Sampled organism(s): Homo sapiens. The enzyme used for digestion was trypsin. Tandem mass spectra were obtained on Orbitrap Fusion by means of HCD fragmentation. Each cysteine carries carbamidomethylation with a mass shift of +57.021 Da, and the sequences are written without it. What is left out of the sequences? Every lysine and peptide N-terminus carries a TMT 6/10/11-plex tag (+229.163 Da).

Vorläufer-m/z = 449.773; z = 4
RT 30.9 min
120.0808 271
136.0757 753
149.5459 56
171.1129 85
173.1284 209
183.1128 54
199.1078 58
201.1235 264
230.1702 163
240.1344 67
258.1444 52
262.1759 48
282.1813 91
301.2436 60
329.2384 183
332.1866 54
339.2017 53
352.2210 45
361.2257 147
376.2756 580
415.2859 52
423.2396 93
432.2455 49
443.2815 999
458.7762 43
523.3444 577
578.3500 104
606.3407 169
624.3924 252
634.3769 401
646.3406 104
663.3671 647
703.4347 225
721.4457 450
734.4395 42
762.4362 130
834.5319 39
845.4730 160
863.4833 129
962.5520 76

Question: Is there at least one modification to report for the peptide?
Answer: No modifications to list.

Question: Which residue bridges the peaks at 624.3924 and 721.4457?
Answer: The peaks are 97.0533 apart, matching proline (P) with residue mass 97.0528.

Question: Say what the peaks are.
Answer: 376.28 = y1+ | 523.34 = y2+ | 262.18 = y2++ | 624.39 = y3+ | 721.45 = y4+ | 361.23 = y4++ | 834.53 = y5+ | 329.24 = b1+ | 443.28 = b2+ | 606.34 = b3+ | 663.37 = b4+ | 762.44 = b5+ | 863.48 = b6+ | 962.55 = b7+ | 703.43 = y4-H2O+ | 352.22 = y4-H2O++ | 646.34 = b4-NH3+ | 845.47 = b6-H2O+ | 301.24 = a1+ | 415.29 = a2+ | 578.35 = a3+ | 734.44 = a5+ | 171.11 = PT-CO internal | 173.13 = VT-CO internal | 183.11 = VT-H2O internal | 199.11 = PT internal | 201.12 = VT internal | 240.13 = GVT-H2O internal | 258.14 = GVT internal | 120.08 = immonium F | 136.08 = immonium Y | 230.17 = intact tag

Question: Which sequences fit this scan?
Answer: VNYGVTVLPTFK
Match confidence: high
Alternatives: n/a

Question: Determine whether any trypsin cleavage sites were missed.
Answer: It has none.

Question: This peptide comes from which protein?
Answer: Maltose/maltodextrin-binding periplasmic protein (malE, P0AEX9, Escherichia coli), residues 266 to 277.

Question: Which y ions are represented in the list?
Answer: y1, y2, y3, y4 and y5.

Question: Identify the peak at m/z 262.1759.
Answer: m/z 262.1759: y2++, the last 2 residues (FK), charge 2+.